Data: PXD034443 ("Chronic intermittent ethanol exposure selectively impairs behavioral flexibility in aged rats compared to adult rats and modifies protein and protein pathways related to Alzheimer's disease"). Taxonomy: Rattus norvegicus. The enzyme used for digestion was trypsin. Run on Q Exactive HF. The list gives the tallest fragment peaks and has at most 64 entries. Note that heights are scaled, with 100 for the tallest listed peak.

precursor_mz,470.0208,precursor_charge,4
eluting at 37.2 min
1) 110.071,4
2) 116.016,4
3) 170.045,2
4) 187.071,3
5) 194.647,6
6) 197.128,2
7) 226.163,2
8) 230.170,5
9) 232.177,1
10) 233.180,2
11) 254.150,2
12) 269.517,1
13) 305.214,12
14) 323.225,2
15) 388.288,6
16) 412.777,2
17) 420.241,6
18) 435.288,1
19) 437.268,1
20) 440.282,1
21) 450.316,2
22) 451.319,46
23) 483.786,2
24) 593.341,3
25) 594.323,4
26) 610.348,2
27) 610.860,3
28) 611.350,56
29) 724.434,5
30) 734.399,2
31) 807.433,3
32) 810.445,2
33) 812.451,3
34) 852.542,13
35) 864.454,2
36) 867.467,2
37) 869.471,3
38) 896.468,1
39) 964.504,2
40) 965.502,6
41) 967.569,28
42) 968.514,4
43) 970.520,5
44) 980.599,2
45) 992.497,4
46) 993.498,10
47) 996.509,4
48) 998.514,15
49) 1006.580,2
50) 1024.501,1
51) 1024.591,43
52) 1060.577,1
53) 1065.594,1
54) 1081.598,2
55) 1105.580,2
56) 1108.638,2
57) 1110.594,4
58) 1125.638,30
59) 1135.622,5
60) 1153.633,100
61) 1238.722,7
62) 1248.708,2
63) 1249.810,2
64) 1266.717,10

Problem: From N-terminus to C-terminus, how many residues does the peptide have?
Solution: Length: 8 residues.

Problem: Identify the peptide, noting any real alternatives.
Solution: [TMTpro]-DK[TMTpro]DGELC[Carbamidomethyl]K[TMTpro]
P(correct): 99%

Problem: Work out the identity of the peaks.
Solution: b5 at 1153.633 | y2 at 611.350 | y1 at 451.319 | b4 at 1024.591 | a5 at 1125.638 | b3 at 967.569 | b2 at 852.542 | cleaved tag at 305.214 | b6 at 1266.717 | a6 at 1238.722 | b1 at 420.241 | y3 at 724.434 | b5-H2O at 1135.622 | y2-NH3 at 594.323 | internal-GE at 187.071 | y2-H2O at 593.341 | b6-H2O at 1248.708 | b4-H2O at 1006.580 | internal-K[TMTpro]DGE at 734.399 | y1++ at 226.163

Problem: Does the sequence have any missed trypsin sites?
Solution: The enzyme failed to cut after K2, giving a count of 1.

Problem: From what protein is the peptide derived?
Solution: Tripartite motif-containing protein 2 (Trim2, D3ZQG6), residues 352 to 359.